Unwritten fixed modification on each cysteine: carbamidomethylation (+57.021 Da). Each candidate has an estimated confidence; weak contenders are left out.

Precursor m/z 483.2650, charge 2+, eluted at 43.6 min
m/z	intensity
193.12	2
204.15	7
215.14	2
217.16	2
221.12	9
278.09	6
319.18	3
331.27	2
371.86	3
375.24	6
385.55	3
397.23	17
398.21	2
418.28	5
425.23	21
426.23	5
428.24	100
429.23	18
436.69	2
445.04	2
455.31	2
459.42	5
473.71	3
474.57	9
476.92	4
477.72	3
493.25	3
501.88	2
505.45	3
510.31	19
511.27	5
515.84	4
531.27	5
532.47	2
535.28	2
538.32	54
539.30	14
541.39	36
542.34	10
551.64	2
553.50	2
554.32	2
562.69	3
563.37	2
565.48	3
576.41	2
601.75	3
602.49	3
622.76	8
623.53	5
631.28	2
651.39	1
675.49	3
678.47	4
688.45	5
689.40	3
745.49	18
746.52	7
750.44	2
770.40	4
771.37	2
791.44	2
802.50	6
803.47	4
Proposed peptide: YGGFIPGVR, high
Modifications: none
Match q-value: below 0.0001
Taxon: Cutibacterium granulosum
Neutral mass: 964.515 Da
Ion assignments: 221.12 [b2], 278.09 [b3], 331.27 [y3], 397.23 [a4], 425.23 [b4], 426.23 [b4 13C], 428.24 [y4], 429.23 [y4 13C], 474.57 [prec-18^2+], 510.31 [a5], 538.32 [b5], 539.30 [b5 13C], 541.39 [y5], 542.34 [y5 13C], 688.45 [y6], 689.40 [y6 13C], 745.49 [y7], 746.52 [y7 13C], 791.44 [b8], 802.50 [y8], 803.47 [y8 13C]

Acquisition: The sample under study is from Cutibacterium granulosum DSM 20700. The sample was digested using trypsin. Spectra were acquired by CID fragmentation; the instrument was Orbitrap Fusion Lumos. Fragment m/z values are accurate only to about 0.5.